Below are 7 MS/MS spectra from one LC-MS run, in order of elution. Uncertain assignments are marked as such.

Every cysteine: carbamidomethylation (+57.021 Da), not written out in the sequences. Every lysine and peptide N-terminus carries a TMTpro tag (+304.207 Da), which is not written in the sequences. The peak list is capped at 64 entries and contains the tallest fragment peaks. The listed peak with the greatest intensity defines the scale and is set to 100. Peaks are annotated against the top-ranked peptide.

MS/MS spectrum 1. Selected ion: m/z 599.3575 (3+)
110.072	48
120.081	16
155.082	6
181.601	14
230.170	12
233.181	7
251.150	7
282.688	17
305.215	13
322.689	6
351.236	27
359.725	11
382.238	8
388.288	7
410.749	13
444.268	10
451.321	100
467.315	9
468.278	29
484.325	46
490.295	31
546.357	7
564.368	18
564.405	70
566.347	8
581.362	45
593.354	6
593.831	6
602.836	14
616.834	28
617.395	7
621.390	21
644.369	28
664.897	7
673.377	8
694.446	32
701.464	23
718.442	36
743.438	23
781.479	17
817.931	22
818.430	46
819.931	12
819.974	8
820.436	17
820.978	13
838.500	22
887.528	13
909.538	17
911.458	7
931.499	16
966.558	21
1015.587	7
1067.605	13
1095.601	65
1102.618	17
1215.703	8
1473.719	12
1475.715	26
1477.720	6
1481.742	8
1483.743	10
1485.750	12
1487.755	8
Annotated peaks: 451.321 y1 +K; 564.405 y2 +L; 701.464 y3 +H; 351.236 y3^2+; 887.528 y5 +GE; 444.268 y5^2+; 1015.587 y7 +GA; 1102.618 y8 +S; 1215.703 y9 +L; 664.897 y10^2+ +L; 468.278 b1 +Y; 581.362 b2 +L; 694.446 b3 +L; 781.479 b4 +S; 838.500 b5 +G; 909.538 b6 +A; 966.558 b7 +G; 1095.601 b8 +E; 616.834 b9^2+ +H; 673.377 b10^2+ +L; 1067.605 a8; 593.354 prec-18^3+; 251.150 internal-HL; 110.072 imm H; 305.215 cleaved tag
Call: YLLSGAGEHLK, 99%

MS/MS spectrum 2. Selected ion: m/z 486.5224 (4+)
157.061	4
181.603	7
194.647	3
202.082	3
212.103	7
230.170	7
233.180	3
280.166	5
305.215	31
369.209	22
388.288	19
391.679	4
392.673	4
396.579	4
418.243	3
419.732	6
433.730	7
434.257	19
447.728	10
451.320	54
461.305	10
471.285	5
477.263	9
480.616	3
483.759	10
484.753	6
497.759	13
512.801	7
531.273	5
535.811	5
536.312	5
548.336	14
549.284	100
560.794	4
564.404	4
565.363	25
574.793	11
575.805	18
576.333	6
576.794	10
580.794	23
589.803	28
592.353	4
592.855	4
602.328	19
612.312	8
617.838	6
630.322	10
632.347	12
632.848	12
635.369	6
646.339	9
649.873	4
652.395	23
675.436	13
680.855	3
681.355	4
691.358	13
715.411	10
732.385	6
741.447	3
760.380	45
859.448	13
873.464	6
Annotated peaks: no assignments
Call: unassigned

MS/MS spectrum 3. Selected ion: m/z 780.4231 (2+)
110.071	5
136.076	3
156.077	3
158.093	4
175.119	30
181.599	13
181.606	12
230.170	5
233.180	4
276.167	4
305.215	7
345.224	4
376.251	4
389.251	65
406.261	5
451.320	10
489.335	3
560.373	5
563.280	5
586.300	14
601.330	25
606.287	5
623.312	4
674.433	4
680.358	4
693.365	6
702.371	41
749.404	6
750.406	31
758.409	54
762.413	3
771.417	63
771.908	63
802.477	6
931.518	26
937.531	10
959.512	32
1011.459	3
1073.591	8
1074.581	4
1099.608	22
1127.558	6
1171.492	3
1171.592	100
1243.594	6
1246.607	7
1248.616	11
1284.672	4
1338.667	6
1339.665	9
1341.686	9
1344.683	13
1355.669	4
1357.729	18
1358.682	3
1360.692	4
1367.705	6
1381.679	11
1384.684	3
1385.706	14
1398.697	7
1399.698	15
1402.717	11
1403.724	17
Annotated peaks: 175.119 y1 +R; 276.167 y2 +T; 389.251 y3 +L; 601.330 y5 +PD; 406.261 b1 +T; 959.512 b6; 1171.592 b8 +PD; 1284.672 b9 +L; 158.093 y1-17; 1367.705 b10-18; 931.518 a6; 771.417 prec-18^2+; 771.908 prec-17^2+; 305.215 cleaved tag
Call: TVFGVEPDLTR, carrying a sodium ion in place of a proton (+21.982 Da) at an undetermined site, 90%

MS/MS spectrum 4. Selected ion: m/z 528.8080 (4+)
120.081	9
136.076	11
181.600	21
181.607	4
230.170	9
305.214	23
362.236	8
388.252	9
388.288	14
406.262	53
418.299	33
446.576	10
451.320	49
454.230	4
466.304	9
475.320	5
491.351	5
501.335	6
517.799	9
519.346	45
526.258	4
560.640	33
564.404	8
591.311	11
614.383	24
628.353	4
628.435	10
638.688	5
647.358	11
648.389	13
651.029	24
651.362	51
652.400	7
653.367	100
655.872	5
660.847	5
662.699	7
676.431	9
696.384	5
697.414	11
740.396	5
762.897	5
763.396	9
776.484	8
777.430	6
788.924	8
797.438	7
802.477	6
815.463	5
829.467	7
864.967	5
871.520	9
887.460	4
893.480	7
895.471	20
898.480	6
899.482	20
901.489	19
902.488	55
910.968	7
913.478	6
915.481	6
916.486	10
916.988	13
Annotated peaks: 451.320 y1 +K; 676.431 y3 +PQ; 388.252 y4^2+ +V; 466.304 y5^2+ +R; 655.872 y8^2+ +LE[+21.9819]D; 797.438 y10^2+ +PW; 406.262 b1 +T; 519.346 b2 +I; 802.477 b4 +PW; 647.358 y8-17^2+; 740.396 y9-17^2+; 788.924 y10-17^2+; 501.335 b2-18; 660.847 b8-17^2+; 491.351 a2; 305.214 cleaved tag
Call: TIPWLEDRVPQK with a sodium ion in place of a proton (+21.982 Da); the site is not settled, 90%

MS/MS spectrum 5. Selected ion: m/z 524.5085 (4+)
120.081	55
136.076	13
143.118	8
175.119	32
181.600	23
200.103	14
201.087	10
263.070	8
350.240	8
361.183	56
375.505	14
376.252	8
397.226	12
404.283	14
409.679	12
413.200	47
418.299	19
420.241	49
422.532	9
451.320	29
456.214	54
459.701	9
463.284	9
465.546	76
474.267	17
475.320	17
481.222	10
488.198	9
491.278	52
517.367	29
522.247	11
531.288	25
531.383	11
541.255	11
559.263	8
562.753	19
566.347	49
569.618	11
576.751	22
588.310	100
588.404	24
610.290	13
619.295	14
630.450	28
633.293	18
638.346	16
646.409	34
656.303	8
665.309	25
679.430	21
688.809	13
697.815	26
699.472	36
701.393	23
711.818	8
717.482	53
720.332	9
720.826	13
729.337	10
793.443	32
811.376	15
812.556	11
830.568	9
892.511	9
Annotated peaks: 175.119 y1 +R; 361.183 y3 +GE; 474.267 y4 +L; 531.288 y5 +G; 588.310 y6 +G; 701.393 y7 +L; 665.309 y12^2+; 729.337 y13^2+ +Q; 420.241 b1 +D; 491.278 b2 +A; 638.346 b3 +F; 656.303 y12-18^2+; 720.332 y13-18^2+; 720.826 y13-17^2+; 463.284 a2; 120.081 imm F; 136.076 imm Y
Call: DAFQNAYLELGGLGER and a calcium ion in place of two protons (+37.947 Da), position not fixed by the fragments, 90%

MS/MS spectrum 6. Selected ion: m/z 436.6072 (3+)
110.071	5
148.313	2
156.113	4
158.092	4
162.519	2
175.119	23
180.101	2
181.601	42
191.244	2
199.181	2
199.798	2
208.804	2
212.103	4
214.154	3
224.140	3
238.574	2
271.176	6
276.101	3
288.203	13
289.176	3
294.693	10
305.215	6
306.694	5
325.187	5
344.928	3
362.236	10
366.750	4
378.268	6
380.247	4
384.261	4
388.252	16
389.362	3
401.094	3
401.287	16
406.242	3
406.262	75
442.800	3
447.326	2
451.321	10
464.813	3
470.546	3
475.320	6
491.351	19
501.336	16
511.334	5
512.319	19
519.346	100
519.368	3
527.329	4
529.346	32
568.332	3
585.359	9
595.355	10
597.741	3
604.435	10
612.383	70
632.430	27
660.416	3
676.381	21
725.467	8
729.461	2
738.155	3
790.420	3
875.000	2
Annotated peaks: 175.119 y1 +R; 288.203 y2 +L; 401.287 y3 +L; 529.346 y4 +Q; 676.381 y5 +M[+15.9949]; 406.262 b1 +T; 519.346 b2 +L; 632.430 b3 +I; 158.092 y1-17; 271.176 y2-17; 384.261 y3-17; 511.334 y4-18; 512.319 y4-17; 612.383 y5-64; 725.467 y6-64; 501.336 b2-18; 378.268 a1; 491.351 a2; 604.435 a3; 276.101 internal-M[+15.9949]Q; 305.215 cleaved tag
Call: TLIM[+15.9949]QLLR, 99%

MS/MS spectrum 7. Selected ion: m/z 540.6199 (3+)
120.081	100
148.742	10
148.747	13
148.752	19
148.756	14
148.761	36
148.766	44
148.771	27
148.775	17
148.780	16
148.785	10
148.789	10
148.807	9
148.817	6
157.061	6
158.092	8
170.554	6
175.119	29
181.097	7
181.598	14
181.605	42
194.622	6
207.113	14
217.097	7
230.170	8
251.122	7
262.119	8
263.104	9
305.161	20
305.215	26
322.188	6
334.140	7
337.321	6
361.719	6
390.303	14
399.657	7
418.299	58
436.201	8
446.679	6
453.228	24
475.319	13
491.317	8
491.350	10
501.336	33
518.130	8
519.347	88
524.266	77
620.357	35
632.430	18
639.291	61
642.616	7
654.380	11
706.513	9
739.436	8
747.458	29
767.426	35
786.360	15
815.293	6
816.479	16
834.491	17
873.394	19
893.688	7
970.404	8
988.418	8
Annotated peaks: 175.119 y1 +R; 322.188 y2 +F; 453.228 y3 +M; 524.266 y4 +A; 639.291 y5 +D; 786.360 y6 +F; 873.394 y7 +S; 988.418 y8 +D; 418.299 b1 +L; 519.347 b2 +T; 632.430 b3 +L; 747.458 b4 +D; 834.491 b5 +S; 158.092 y1-17; 305.161 y2-17; 436.201 y3-17; 970.404 y8-18; 501.336 b2-18; 816.479 b5-18; 390.303 a1; 491.350 a2; 263.104 internal-FD; 334.140 internal-FDA; 120.081 imm F; 305.215 cleaved tag
Call: LTLDSFDAMFR, 99%

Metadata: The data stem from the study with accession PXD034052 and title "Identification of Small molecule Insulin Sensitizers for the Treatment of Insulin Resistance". The sample material stems from Mus musculus. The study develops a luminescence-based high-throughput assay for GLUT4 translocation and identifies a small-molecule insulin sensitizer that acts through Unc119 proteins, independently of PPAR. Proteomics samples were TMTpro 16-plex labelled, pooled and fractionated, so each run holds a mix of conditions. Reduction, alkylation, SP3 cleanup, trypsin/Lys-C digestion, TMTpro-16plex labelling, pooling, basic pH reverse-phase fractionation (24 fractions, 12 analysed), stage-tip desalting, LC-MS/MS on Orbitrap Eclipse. Enzymatic digestion was performed using trypsin. Instrument: Orbitrap Eclipse, HCD.